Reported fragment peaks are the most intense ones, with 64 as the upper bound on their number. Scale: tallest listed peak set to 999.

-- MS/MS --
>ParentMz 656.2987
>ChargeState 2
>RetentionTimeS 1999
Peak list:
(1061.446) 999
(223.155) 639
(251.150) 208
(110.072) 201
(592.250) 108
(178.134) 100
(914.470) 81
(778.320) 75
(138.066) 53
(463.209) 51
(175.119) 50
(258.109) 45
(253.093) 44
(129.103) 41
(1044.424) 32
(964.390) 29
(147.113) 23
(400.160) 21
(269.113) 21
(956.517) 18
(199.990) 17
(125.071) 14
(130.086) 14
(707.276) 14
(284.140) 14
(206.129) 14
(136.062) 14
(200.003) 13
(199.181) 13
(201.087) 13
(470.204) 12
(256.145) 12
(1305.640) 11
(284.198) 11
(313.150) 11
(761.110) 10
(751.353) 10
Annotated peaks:
175.119 y1+ +R
463.209 y4+ +C[Carbamidomethyl]GA
592.250 y5+ +E
707.276 y6+ +D
778.320 y7+ +A
964.390 y8+ +W
1061.446 y9+ +P
251.150 b2+ +HI
1044.424 y9-NH3+
223.155 a2+
256.145 int(PW-CO)
284.140 int(PW)
470.204 int(PWAD)
110.072 imm H
Best candidate: HIPWADEC[Carbamidomethyl]GAR
Chance of being right: 0.99
Close rivals: none in contention
Modified residues: carbamidomethylation on C8; Calculated mass: 1310.5826 Da; Intensity explained: 80%; Source protein: PD-(D/E)XK nuclease family protein (FUT82_04025, A0AAE6IRX3); Position in protein: 321-331; Precursor neutral mass: 1310.583 Da

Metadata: The sample: organism: Treponema phagedenis; material: cell pellet. Protease: trypsin. MS/MS acquired on Q Exactive.